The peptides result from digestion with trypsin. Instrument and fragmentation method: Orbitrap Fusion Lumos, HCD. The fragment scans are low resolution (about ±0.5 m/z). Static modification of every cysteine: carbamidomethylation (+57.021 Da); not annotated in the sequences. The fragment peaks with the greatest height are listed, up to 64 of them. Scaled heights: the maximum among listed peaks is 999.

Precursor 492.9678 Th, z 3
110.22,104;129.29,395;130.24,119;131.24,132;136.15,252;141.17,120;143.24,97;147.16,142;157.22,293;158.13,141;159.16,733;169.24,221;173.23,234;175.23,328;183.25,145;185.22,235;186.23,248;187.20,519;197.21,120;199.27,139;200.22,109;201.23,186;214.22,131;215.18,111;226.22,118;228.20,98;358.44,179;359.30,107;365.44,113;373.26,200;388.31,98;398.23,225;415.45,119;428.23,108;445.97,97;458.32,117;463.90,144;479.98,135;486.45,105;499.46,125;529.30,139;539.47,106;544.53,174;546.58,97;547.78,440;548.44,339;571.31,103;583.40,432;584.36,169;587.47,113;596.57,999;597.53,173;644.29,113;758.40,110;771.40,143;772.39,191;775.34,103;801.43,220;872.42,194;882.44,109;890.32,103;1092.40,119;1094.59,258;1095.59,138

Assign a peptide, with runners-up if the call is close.
SVVPPATNKPVVLR
Match probability: 99%

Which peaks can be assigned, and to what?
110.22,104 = ?;129.29,395 = ?;130.24,119 = ?;131.24,132 = ?;136.15,252 = ?;141.17,120 = ?;143.24,97 = ?;147.16,142 = ?;157.22,293 = ?;158.13,141 = ?;159.16,733 = a2;169.24,221 = ?;173.23,234 = ?;175.23,328 = y1;183.25,145 = ?;185.22,235 = ?;186.23,248 = ?;187.20,519 = b2;197.21,120 = ?;199.27,139 = ?;200.22,109 = ?;201.23,186 = ?;214.22,131 = ?;215.18,111 = ?;226.22,118 = ?;228.20,98 = ?;358.44,179 = ?;359.30,107 = ?;365.44,113 = ?;373.26,200 = ?;388.31,98 = ?;398.23,225 = y11+++;415.45,119 = ?;428.23,108 = ?;445.97,97 = ?;458.32,117 = ?;463.90,144 = y8++;479.98,135 = ?;486.45,105 = y4;499.46,125 = y9++;529.30,139 = ?;539.47,106 = ?;544.53,174 = ?;546.58,97 = ?;547.78,440 = y10++;548.44,339 = ?;571.31,103 = ?;583.40,432 = y5;584.36,169 = y5 isotope;587.47,113 = ?;596.57,999 = y11++;597.53,173 = ?;644.29,113 = ?;758.40,110 = ?;771.40,143 = ?;772.39,191 = ?;775.34,103 = ?;801.43,220 = ?;872.42,194 = ?;882.44,109 = ?;890.32,103 = ?;1092.40,119 = ?;1094.59,258 = y10;1095.59,138 = y10 isotope